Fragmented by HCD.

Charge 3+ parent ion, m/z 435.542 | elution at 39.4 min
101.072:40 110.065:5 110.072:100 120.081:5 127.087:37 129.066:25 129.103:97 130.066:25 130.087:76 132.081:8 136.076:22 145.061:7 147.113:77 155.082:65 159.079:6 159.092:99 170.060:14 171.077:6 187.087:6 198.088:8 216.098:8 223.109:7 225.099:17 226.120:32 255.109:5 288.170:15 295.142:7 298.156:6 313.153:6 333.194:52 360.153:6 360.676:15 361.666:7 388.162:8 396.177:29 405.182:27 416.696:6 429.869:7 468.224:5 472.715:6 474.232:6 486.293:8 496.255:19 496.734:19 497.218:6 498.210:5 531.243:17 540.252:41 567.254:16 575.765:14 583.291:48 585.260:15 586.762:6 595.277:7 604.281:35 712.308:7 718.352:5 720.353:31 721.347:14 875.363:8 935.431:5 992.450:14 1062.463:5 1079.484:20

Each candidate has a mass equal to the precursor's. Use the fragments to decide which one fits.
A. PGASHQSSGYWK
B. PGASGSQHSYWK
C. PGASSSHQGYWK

Choice B, PGASGSQHSYWK. The b and y ions that match come to 13 for A, 20 for B and 13 for C.

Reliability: 99%
Labelled peaks: 147.113 [y(1)], 333.194 [y(2)], 496.255 [y(3)], 583.291 [y(4)], 720.353 [y(5)], 360.676 [y(5)(2+)], 935.431 [y(7)], 468.224 [y(7)(2+)], 992.450 [y(8)], 496.734 [y(8)(2+)], 1079.484 [y(9)], 540.252 [y(9)(2+)], 575.765 [y(10)(2+)], 604.281 [y(11)(2+)], 155.082 [b(2)], 226.120 [b(3)], 313.153 [b(4)], 585.260 [b(7)], 361.666 [b(8)(2+)], 405.182 [b(9)(2+)], 129.103 [y(1)-H2O], 130.087 [y(1)-NH3], 1062.463 [y(9)-NH3], 531.243 [y(9)-H2O(2+)], 595.277 [y(11)-H2O(2+)], 295.142 [b(4)-H2O], 567.254 [b(7)-H2O], 396.177 [b(9)-H2O(2+)], 127.087 [a(2)], 429.869 [precursor-NH3(3+)], 129.066 [int(GA)], 145.061 [int(SG)], 198.088 [int(SQ-H2O)], 216.098 [int(SQ)], 225.099 [int(HS)], 360.153 [int(SGSQ)], 388.162 [int(HSY)], 101.072 [immonium Q], 110.072 [immonium H], 136.076 [immonium Y], 159.092 [immonium W]